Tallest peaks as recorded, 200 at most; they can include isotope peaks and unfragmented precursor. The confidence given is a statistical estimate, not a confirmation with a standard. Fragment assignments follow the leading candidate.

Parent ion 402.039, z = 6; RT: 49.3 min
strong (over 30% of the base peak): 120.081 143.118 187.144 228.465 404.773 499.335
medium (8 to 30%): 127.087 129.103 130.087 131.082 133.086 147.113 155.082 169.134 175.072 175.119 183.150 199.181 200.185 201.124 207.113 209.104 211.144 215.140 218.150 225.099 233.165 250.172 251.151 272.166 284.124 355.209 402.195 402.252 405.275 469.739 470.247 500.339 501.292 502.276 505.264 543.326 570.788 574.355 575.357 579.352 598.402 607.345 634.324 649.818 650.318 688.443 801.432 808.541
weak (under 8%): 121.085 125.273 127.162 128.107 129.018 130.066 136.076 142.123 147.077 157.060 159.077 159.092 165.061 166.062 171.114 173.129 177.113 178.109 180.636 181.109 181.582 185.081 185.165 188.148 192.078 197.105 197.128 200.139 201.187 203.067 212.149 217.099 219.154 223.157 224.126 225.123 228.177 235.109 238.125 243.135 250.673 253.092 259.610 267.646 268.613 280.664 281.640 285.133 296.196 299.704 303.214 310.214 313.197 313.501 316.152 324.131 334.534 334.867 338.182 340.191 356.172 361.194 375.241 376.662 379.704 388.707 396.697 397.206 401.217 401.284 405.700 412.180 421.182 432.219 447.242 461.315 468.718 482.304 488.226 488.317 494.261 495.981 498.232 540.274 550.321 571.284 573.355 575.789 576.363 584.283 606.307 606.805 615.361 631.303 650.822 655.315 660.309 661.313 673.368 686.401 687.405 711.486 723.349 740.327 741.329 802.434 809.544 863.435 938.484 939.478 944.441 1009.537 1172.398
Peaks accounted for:
147.113: y1
218.150: y2
355.209: y3
178.109: y3 2+
502.276: y4
615.361: y5
686.401: y6
801.432: y7
938.484: y8
469.739: y8 2+
313.501: y8 3+
1009.537: y9
505.264: y9 2+
570.788: y10 2+
606.307: y11 2+
649.818: y12 2+
723.349: y13 2+
201.124: b2
634.324: b12 2+
129.103: y1-H2O
130.087: y1-NH3
200.139: y2-H2O
338.182: y3-NH3
296.196: b3-H2O
173.129: a2
324.131: int. AHD
356.172: int. FHA
120.081: immonium F
121.085: immonium F isotope
219.154: y2 isotope
571.284: y10 2+ isotope
606.805: y11 2+ isotope
650.318: y12 2+ isotope
650.822: y12 2+ 2nd isotope
687.405: y6 isotope
802.434: y7 isotope
Sequence: VTIIHSHSSFSAMAHDALFHAK
Chance of being right: 99%
PTMs: none | Chemical formula: C108H163N31O30S | Calculated monoisotopic mass: 2406.1903 Da | Bonds covered: 14 of 21 | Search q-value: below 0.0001 | Order not fixed by the main ion series: V1-T2, I3-S9

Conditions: Biological source: Homo sapiens. The sample: strain: HEK-293T; material: nuclear extract; extract: mNeonGreen-Trap immunoprecipitation. Proteolysis was carried out with trypsin. Which instrument and fragmentation? Orbitrap Exploris 480 and HCD.